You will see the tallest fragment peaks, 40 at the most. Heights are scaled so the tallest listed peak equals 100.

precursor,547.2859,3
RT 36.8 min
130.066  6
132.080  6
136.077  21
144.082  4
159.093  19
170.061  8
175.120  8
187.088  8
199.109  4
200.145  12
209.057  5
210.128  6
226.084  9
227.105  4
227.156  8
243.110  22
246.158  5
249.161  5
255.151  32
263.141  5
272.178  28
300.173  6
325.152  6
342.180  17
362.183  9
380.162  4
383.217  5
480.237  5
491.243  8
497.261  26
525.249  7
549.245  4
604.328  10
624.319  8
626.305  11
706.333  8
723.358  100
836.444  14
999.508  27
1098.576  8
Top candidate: WINQVYLPENHAR
Match probability: 99%
Chemical formula: C75H110N22O20
Theoretical neutral mass: 1638.8267 Da
Source protein: 1-aminocyclopropane-1-carboxylate synthase-like protein 1 (ACCS, Q96QU6)
Taxon: Homo sapiens
Residues the ladder does not order: W1-I2, N3-Q4
Annotated peaks: [(136.077, "Y immonium"), (159.093, "W immonium"), (175.120, "y1"), (199.109, "int PE-CO"), (227.105, "int PE"), (243.110, "int NQ"), (246.158, "y2"), (263.141, "int VY"), (272.178, "a2"), (300.173, "b2"), (342.180, "int NQV"), (362.183, "y6++"), (383.217, "y3"), (480.237, "y4-NH3"), (497.261, "y4"), (525.249, "b4-NH3"), (549.245, "int PENHA"), (624.319, "b5-NH3"), (626.305, "y5"), (706.333, "y6-NH3"), (723.358, "y6"), (836.444, "y7"), (999.508, "y8"), (1098.576, "y9")]

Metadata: organism=Homo sapiens. Method used for fragmentation: HCD.